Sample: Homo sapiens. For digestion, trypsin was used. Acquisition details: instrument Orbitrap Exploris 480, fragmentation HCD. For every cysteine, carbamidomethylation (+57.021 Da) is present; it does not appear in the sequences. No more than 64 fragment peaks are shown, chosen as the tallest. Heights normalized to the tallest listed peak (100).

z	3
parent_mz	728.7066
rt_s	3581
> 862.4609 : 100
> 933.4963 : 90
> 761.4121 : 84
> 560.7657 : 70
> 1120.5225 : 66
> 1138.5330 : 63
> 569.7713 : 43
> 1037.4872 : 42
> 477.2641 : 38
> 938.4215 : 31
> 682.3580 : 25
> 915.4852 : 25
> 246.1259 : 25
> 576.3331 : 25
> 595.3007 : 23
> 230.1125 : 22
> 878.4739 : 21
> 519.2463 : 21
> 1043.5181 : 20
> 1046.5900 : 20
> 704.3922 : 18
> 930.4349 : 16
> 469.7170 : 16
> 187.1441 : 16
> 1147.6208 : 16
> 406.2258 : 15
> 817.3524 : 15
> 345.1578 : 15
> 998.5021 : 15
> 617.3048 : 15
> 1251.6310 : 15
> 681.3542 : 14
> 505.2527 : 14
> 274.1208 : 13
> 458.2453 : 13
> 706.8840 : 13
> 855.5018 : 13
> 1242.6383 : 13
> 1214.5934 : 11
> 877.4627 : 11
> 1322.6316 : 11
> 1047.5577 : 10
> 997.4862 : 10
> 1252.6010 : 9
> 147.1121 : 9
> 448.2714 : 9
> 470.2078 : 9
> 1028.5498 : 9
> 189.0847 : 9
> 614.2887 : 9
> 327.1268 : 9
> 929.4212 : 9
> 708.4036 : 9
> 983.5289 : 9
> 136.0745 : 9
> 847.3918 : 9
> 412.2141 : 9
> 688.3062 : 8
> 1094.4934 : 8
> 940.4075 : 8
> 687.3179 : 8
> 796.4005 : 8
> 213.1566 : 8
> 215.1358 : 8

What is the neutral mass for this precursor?
Neutral mass: 2183.098 Da; formula: (m/z − 1.00728) × 3.

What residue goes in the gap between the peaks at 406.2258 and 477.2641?
Delta = 71.0383; match: alanine (A) (residue mass 71.0371).

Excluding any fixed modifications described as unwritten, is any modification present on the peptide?
No, none to report.

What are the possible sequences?
CLAIHPDMVTIATGQVAGTTK (confidence 0.99)

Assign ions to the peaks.
862.4609	y9
933.4963	y10
761.4121	y8
560.7657	b10-H2O²⁺
1120.5225	b10-H2O
1138.5330	b10
569.7713	b10²⁺
1037.4872	b9
477.2641	y5
938.4215	b8
915.4852	y10-H2O
246.1259	a2
576.3331	y6
595.3007	b5
230.1125	internal-ATG
519.2463	b9²⁺
1046.5900	y11
704.3922	y7
469.7170	b8²⁺
1147.6208	y12
406.2258	y4
345.1578	b3
617.3048	b11-H2O²⁺
274.1208	b2
458.2453	b4
147.1121	y1